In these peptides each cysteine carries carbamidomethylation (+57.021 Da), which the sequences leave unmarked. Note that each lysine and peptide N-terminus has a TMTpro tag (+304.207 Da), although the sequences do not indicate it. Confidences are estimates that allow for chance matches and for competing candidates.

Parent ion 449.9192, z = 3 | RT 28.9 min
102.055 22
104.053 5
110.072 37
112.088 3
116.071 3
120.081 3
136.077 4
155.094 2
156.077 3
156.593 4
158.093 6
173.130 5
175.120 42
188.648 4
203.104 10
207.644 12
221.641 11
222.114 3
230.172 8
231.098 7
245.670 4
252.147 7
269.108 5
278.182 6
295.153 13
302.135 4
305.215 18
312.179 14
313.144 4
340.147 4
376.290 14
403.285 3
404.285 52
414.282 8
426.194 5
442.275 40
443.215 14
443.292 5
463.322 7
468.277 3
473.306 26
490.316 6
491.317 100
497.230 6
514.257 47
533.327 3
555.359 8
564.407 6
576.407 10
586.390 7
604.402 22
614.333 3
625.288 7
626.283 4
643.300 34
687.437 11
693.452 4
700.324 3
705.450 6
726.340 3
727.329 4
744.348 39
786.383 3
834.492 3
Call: VSITEAMHR
Match confidence: 99%
Next best: none found
PTMs: only the fixed ones; Share of listed intensity explained: 75%; Backbone bonds with an ion: 8 of 8; Source protein: Plectin (Plec, Q9QXS1); Taxon: Mus musculus; Observed mass: 1346.736 Da; Residues whose order the peaks leave open: none
Peak identities: 491.32 = b2, 404.29 = b1, 514.26 = y4, 175.12 = y1, 744.35 = y6, 110.07 = H immonium, 643.30 = y5, 473.31 = b2-H2O, 604.40 = b3, 102.06 = E immonium, 305.22 = tag ion, 376.29 = a1, 312.18 = y2, 295.15 = y2-NH3, 687.44 = b4-H2O, 576.41 = a3, 203.10 = internal TE-CO, 586.39 = b3-H2O, 625.29 = y5-H2O, 231.10 = internal TE, 463.32 = a2, 705.45 = b4, 158.09 = y1-NH3, 497.23 = y4-NH3, 426.19 = y3-NH3, 269.11 = internal MH, 104.05 = M immonium, 302.14 = internal TEA, 156.59 = y2^2, 340.15 = internal AMH, 222.11 = y3^2, 112.09 = R-NH3 immonium, 834.49 = b5, 726.34 = y6-H2O

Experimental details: Material from Mus musculus was analysed. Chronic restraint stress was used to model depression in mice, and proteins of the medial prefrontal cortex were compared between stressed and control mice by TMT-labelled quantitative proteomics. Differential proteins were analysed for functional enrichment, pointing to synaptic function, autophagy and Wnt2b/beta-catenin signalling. Recorded for this sample: material: medial prefrontal cortex. Digestion protease: trypsin. For these measurements the instrument was Orbitrap Fusion Lumos.